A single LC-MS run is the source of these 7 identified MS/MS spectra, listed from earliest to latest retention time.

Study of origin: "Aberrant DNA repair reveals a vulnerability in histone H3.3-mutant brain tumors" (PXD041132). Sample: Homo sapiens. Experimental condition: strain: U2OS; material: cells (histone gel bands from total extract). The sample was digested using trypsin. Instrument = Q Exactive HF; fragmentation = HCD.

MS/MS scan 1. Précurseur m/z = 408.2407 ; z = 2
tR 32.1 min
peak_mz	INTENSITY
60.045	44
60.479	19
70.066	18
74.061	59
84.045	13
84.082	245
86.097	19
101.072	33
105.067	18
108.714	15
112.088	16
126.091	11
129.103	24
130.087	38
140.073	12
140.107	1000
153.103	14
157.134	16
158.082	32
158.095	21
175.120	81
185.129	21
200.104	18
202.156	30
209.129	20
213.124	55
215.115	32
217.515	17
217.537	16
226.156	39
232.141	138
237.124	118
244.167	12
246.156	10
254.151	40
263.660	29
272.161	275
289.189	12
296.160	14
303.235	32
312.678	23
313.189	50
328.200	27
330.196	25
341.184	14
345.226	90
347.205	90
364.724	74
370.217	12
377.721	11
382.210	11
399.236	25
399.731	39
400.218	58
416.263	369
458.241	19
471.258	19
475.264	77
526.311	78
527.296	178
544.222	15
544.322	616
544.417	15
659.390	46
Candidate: SK(prop)QALGR
Confidence: fairly confident, 90%
Peak annotations: 175.12 [y1]; 232.14 [y2]; 345.23 [y3]; 416.26 [y4]; 544.32 [y5]; 364.72 [y6²⁺]; 272.16 [b2]; 400.22 [b3]; 471.26 [b4]; 158.10 [y1-NH3]; 215.12 [y2-NH3]; 328.20 [y3-NH3]; 527.30 [y5-NH3]; 254.15 [b2-H2O]; 382.21 [b3-H2O]; 60.05 [a1]; 244.17 [a2]; 399.24 [precursor-H2O²⁺]; 399.73 [precursor-NH3²⁺]; 157.13 [internal AL-CO]; 185.13 [internal AL]; 200.10 [internal QA]; 313.19 [internal K(prop)Q]; 84.05 [immonium Q-NH3]; 86.10 [immonium L/I]; 101.07 [immonium Q]; 112.09 [immonium R-NH3]

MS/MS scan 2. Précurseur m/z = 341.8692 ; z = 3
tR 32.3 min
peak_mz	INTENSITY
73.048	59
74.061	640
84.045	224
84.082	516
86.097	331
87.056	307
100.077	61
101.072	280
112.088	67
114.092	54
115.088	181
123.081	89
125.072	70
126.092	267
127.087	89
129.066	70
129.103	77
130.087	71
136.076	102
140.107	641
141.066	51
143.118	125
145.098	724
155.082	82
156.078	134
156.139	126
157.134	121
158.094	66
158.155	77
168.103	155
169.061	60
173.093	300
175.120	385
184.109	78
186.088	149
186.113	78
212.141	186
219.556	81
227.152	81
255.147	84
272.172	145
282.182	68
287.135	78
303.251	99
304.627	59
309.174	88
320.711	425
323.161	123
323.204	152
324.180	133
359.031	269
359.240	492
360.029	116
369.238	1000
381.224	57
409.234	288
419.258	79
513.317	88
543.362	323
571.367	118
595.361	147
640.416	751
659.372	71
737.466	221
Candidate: TANPPK(prop)K(prop)R
Confidence: fairly confident, 90%
Peak annotations: 175.12 [y1]; 359.24 [y2]; 543.36 [y3]; 640.42 [y4]; 320.71 [y4²⁺]; 737.47 [y5]; 369.24 [y5²⁺]; 173.09 [b2]; 287.14 [b3]; 158.09 [y1-NH3]; 155.08 [b2-H2O]; 324.18 [b6-H2O²⁺]; 74.06 [a1]; 145.10 [a2]; 186.09 [internal AN]; 282.18 [internal PK(prop)]; 87.06 [immonium N]; 112.09 [immonium R-NH3]

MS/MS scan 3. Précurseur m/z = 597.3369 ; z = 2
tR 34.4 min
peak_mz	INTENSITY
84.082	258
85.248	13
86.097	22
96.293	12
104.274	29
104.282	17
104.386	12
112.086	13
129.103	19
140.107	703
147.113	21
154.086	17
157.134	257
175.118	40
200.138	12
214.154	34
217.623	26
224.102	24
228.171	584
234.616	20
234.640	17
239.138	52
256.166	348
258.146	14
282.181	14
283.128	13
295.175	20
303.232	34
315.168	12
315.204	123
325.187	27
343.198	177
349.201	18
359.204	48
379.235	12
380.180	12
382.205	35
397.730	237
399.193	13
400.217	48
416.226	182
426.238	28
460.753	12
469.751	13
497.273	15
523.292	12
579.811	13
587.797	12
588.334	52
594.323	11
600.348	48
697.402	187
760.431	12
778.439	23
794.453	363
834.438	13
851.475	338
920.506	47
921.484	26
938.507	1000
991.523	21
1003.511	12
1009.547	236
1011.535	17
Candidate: K(prop)ASGPPK(prop)GPSR
Confidence: fairly confident, 85%
Peak annotations: 175.12 [y1]; 359.20 [y3]; 416.23 [y4]; 600.35 [y5]; 697.40 [y6]; 349.20 [y6²⁺]; 794.45 [y7]; 397.73 [y7²⁺]; 851.48 [y8]; 426.24 [y8²⁺]; 938.51 [y9]; 1009.55 [y10]; 256.17 [b2]; 343.20 [b3]; 400.22 [b4]; 497.27 [b5]; 594.32 [b6]; 921.48 [y9-NH3]; 460.75 [y9-H2O²⁺]; 239.14 [b2-NH3]; 325.19 [b3-H2O]; 382.21 [b4-H2O]; 760.43 [b7-H2O]; 157.13 [a1]; 228.17 [a2]; 315.20 [a3]; 588.33 [precursor-H2O²⁺]; 282.18 [internal PK(prop)]; 379.24 [internal PPK(prop)]; 523.29 [internal PK(prop)GPS]; 112.09 [immonium R-NH3]

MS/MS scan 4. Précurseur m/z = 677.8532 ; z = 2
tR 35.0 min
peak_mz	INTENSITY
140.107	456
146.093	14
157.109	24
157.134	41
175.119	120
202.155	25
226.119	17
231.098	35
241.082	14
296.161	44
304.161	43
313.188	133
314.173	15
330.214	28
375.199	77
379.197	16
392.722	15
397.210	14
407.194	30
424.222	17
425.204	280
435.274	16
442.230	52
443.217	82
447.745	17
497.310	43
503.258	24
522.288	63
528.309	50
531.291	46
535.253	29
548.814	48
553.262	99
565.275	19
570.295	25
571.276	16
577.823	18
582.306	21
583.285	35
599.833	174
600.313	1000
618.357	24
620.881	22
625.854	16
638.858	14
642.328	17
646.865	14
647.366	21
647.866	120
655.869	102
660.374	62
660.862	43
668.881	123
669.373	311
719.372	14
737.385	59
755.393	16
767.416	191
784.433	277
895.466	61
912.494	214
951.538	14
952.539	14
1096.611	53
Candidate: EEK(prop)QK(prop)PQAER
Confidence: fairly confident, 90%
Peak annotations: 175.12 [y1]; 304.16 [y2]; 375.20 [y3]; 503.26 [y4]; 600.31 [y5]; 784.43 [y6]; 392.72 [y6²⁺]; 912.49 [y7]; 1096.61 [y8]; 548.81 [y8²⁺]; 443.22 [b3]; 571.28 [b4]; 755.39 [b5]; 157.11 [y1-H2O]; 582.31 [y5-H2O]; 583.29 [y5-NH3]; 767.42 [y6-NH3]; 895.47 [y7-NH3]; 447.75 [y7-H2O²⁺]; 241.08 [b2-H2O]; 425.20 [b3-H2O]; 553.26 [b4-H2O]; 737.39 [b5-H2O]; 231.10 [a2]; 226.12 [internal PQ]; 296.16 [internal EK(prop)-H2O]; 313.19 [internal K(prop)Q]; 314.17 [internal EK(prop)]; 424.22 [internal EK(prop)Q-H2O]; 442.23 [internal EK(prop)Q]; 497.31 [internal K(prop)QK(prop)]

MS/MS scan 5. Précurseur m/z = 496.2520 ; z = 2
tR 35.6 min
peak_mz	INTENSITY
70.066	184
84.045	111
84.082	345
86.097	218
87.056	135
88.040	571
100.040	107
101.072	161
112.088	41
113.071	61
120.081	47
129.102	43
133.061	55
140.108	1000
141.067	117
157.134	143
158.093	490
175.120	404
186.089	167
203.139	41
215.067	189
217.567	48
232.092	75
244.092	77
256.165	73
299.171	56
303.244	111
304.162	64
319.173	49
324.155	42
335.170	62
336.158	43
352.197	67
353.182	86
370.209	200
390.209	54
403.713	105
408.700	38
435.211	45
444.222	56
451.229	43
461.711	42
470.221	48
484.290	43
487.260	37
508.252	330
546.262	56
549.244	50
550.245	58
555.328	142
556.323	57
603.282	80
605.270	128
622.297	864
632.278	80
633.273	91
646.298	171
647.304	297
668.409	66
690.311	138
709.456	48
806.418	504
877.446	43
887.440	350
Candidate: NAK(prop)NGFER
Confidence: fairly confident, 90%
Peak annotations: 175.12 [y1]; 304.16 [y2]; 451.23 [y3]; 508.25 [y4]; 622.30 [y5]; 806.42 [y6]; 403.71 [y6²⁺]; 877.45 [y7]; 186.09 [b2]; 370.21 [b3]; 605.27 [y5-NH3]; 352.20 [b3-H2O]; 353.18 [b3-NH3]; 336.16 [b6-NH3²⁺]; 87.06 [a1]; 158.09 [a2]; 84.05 [immonium E-H2O]; 112.09 [immonium R-NH3]; 120.08 [immonium F]

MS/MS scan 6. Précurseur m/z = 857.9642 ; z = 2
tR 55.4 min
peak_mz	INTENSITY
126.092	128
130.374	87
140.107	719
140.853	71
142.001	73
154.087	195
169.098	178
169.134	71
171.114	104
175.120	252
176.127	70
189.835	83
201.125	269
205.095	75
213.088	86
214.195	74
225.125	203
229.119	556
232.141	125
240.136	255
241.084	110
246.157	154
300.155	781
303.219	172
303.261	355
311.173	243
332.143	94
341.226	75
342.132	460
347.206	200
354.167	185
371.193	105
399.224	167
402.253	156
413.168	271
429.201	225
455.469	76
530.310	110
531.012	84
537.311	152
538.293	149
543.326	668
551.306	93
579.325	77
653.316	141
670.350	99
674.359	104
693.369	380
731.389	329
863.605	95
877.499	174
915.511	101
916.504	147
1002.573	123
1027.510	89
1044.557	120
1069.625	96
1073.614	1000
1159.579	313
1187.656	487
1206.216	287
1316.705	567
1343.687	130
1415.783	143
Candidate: DLAVENPVK(prop)YQGLGR
Confidence: fairly confident, 90%
Peak annotations: 175.12 [y1]; 232.14 [y2]; 402.25 [y4]; 530.31 [y5]; 693.37 [y6]; 877.50 [y7]; 1073.61 [y9]; 537.31 [y9²⁺]; 1187.66 [y10]; 1316.71 [y11]; 1415.78 [y12]; 229.12 [b2]; 300.16 [b3]; 399.22 [b4]; 201.13 [a2]; 311.17 [internal NPV]

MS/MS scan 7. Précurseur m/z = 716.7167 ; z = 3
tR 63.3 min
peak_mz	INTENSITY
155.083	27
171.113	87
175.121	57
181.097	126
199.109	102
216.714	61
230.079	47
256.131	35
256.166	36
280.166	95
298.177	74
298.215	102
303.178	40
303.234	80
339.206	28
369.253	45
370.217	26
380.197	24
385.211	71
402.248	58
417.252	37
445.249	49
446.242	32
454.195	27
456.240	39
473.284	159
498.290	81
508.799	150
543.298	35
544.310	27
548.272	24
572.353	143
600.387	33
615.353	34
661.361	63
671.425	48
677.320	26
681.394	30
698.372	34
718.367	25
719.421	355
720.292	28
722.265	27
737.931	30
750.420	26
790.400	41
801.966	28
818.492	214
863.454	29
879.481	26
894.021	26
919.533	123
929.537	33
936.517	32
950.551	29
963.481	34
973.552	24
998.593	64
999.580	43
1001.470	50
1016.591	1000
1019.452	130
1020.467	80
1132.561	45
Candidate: IK(prop)AEYEGDGIPTVFVAVAGR
Confidence: fairly confident, 90%
Peak annotations: 175.12 [y1]; 303.18 [y3]; 402.25 [y4]; 473.28 [y5]; 572.35 [y6]; 719.42 [y7]; 818.49 [y8]; 919.53 [y9]; 1016.59 [y10]; 508.80 [y10²⁺]; 298.22 [b2]; 369.25 [b3]; 498.29 [b4]; 661.36 [b5]; 790.40 [b6]; 1019.45 [b9]; 1132.56 [b10]; 998.59 [y10-H2O]; 999.58 [y10-NH3]; 1001.47 [b9-H2O]; 171.11 [internal GI]; 181.10 [internal PT-H2O]; 199.11 [internal PT]; 230.08 [internal GDG]; 256.17 [internal K(prop)A]; 280.17 [internal PTV-H2O]; 298.18 [internal PTV]; 385.21 [internal K(prop)AE]; 417.25 [internal VFVA]; 445.25 [internal PTVF]; 548.27 [internal K(prop)AEY]; 615.35 [internal PTVFVA]